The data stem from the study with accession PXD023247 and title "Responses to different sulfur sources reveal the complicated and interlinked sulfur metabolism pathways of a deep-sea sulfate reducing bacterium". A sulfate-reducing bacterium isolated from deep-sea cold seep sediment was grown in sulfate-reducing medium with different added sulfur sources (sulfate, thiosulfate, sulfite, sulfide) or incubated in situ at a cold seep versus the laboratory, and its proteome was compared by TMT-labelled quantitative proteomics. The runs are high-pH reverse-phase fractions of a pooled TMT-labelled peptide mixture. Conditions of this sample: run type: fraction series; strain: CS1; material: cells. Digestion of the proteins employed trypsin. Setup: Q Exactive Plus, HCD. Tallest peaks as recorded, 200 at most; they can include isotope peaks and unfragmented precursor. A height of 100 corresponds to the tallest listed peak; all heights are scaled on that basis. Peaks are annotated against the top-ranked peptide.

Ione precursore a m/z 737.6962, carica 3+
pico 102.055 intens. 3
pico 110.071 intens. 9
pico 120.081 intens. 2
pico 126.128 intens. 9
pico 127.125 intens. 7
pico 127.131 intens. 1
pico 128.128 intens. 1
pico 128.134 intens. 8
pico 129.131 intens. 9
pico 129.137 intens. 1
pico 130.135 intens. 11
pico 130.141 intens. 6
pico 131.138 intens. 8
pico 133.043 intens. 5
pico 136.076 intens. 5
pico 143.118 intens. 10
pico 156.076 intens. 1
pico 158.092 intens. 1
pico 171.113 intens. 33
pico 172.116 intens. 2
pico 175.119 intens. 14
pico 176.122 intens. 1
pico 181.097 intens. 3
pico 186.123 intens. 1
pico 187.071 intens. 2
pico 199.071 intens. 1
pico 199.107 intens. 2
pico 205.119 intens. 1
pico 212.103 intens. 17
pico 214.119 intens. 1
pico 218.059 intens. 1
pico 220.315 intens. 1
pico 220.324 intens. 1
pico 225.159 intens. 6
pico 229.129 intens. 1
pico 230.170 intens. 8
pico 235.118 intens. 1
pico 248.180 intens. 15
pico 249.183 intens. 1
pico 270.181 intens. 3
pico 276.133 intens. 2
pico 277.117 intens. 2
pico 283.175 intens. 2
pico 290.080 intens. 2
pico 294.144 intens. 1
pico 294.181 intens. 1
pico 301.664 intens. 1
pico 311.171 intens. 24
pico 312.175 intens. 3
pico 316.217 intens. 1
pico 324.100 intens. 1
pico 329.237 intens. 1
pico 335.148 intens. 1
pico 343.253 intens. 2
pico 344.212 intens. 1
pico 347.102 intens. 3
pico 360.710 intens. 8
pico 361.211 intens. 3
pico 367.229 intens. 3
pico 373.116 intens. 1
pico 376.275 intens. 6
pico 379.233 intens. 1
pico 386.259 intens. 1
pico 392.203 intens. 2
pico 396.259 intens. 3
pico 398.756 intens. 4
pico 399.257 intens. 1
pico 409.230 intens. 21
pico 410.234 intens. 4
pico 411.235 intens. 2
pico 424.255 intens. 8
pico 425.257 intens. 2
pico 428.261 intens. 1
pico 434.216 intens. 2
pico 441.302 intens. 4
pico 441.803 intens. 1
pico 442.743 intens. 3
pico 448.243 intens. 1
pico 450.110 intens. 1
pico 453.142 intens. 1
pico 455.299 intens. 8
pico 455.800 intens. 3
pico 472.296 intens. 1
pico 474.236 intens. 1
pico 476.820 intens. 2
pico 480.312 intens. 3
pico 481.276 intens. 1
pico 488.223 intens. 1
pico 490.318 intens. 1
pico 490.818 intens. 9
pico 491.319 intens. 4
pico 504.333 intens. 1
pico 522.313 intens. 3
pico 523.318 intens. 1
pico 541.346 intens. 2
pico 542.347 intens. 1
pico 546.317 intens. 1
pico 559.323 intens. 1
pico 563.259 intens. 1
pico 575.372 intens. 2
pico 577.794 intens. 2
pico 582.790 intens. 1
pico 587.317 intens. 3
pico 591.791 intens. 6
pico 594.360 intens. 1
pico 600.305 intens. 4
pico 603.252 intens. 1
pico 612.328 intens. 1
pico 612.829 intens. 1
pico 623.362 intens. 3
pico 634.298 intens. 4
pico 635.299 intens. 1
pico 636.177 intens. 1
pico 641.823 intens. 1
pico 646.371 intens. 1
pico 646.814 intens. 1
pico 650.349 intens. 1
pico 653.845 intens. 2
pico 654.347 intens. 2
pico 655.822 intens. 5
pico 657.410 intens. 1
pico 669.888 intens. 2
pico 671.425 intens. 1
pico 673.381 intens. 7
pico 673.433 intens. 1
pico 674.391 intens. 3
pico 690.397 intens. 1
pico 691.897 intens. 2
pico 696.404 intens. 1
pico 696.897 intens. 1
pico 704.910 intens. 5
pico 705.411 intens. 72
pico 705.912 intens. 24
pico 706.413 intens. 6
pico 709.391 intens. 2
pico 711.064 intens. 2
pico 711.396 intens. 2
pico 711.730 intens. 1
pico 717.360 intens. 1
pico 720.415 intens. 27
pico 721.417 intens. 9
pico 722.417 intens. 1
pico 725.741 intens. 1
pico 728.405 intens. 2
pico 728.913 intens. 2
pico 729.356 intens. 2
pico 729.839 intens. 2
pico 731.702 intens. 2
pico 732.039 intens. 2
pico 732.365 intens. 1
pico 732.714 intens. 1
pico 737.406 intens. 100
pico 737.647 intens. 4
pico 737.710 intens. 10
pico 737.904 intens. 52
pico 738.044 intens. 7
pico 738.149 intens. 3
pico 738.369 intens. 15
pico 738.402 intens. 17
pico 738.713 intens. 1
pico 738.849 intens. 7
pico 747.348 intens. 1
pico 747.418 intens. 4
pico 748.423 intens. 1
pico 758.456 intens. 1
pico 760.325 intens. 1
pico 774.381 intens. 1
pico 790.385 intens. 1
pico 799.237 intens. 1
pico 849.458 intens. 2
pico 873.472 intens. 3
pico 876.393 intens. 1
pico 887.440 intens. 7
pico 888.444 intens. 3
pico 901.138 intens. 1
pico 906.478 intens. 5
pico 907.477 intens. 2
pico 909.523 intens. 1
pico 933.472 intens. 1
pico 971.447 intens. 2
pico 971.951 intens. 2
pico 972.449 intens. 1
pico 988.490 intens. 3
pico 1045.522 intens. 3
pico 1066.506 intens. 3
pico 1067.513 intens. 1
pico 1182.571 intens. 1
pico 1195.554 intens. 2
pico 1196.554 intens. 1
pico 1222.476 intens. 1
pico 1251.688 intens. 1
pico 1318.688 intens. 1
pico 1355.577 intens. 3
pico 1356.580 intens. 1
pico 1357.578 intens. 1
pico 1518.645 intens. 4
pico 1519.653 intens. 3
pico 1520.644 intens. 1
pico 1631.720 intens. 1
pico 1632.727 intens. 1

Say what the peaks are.
b2 (171.113), y6 (720.415), VPN internal (311.171), y3 (409.230), y1 (175.119), reporter (130.135), a2 (143.118), reporter (126.128), imm H (110.071), y6 13C (721.417), reporter (129.131), PNVI internal (424.255), reporter (128.134), y6 2+ (360.710), reporter (131.138), reporter (127.125), reporter (130.141), imm Y (136.076), y8 (906.478), imm C(cam) (133.043), y3 13C (410.234), y12 (1518.645), imm E (102.055), VPN internal 13C (312.175), y4 (522.313), PNVIY internal (587.317), y11 (1355.577), b3 (270.181), y5 (623.362), y12 13C (1519.653), EC[Carbamidomethyl]G internal (347.102), y9 (1066.506), y6 2+ 13C (361.211), y8 13C (907.477), b2 13C (172.116), y3 13C2 (411.235), y10 (1195.554), y16 2+ 13C (971.951), y7 (849.458), y16 2+ (971.447), PNVI internal 13C (425.257), y3-NH3 (392.203), y12 13C2 (1520.644), y4 13C (523.318), y10 13C (1196.554), y9 13C (1067.513), y11 13C (1356.580), y16 2+ 13C2 (972.449), YC[Carbamidomethyl]E internal (453.142), PNVIYC[Carbamidomethyl] internal (747.348), reporter (128.128), y13 13C (1632.727), y13 (1631.720), y3 2+ (205.119), y1 13C (176.122), y6 13C2 (722.417), C[Carbamidomethyl]EC[Carbamidomethyl] internal (450.110), y11 13C2 (1357.578), b5 (481.276), y1-NH3 (158.092), reporter (127.131), reporter (129.137)

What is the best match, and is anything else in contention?
VAVPNVIYC[Carbamidomethyl]EC[Carbamidomethyl]GEPTLPHR
Confidence in the match: 99%

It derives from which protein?
Large ribosomal subunit protein bL32 (rpmF, A0A6P1ZDM5), residues 22 to 40.

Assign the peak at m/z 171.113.
m/z 171.113 is identified as b2, representing the first 2 residues (VA), charge 1+.

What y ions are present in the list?
y1, y3, y4, y5, y6, y7, y8, y9, y10, y11, y12, y13 and y16.

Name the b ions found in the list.
b2, b3 and b5.